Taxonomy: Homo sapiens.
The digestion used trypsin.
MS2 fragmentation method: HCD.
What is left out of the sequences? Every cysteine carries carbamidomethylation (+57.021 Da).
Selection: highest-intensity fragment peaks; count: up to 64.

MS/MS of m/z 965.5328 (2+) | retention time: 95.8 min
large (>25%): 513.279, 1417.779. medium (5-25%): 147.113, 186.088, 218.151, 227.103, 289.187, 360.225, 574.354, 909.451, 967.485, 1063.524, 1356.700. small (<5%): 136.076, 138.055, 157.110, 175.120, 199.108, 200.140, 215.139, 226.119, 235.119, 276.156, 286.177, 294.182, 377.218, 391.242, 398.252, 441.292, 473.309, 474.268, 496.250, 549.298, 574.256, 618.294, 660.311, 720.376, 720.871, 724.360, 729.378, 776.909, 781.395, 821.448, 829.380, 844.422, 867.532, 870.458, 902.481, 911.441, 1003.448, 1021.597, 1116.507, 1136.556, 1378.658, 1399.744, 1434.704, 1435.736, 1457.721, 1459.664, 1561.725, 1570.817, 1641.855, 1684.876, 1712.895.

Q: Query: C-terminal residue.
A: That is lysine (K).

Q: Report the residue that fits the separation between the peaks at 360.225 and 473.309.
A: With a residue mass of 113.084, leucine or isoleucine (L/I) matches the gap of 113.084.

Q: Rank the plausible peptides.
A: RQLDPGGGQGPPPVTLAAAK, probability 99%

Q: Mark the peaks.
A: 147.113 [y1 +K]; 218.151 [y2 +A]; 289.187 [y3 +A]; 360.225 [y4 +A]; 473.309 [y5 +L]; 574.354 [y6 +T]; 867.532 [y9 +PPV]; 1021.597 [y11 +GP]; 1417.779 [y16]; 398.252 [b3 +RQL]; 513.279 [b4 +D]; 724.360 [b7 +PGG]; 781.395 [b8 +G]; 909.451 [b9 +Q]; 1063.524 [b11 +GP]; 1356.700 [b14 +PPV]; 729.378 [b15(2+) +T]; 1570.817 [b16 +L]; 1641.855 [b17 +A]; 821.448 [b17(2+)]; 1712.895 [b18 +A]; 200.140 [y2-H2O]; 1399.744 [y16-H2O]; 496.250 [b4-NH3]; 720.376 [b15-H2O(2+)]; 720.871 [b15-NH3(2+)]; 776.909 [b16-H2O(2+)]; 186.088 [int(GQ)]; 215.139 [int(TL)]; 286.177 [int(TLA)]; 294.182 [int(PPV)]

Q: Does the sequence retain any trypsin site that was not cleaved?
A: 1 found, after R1.

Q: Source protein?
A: Integrin alpha-3 (ITGA3, P26006), residues 875 to 894.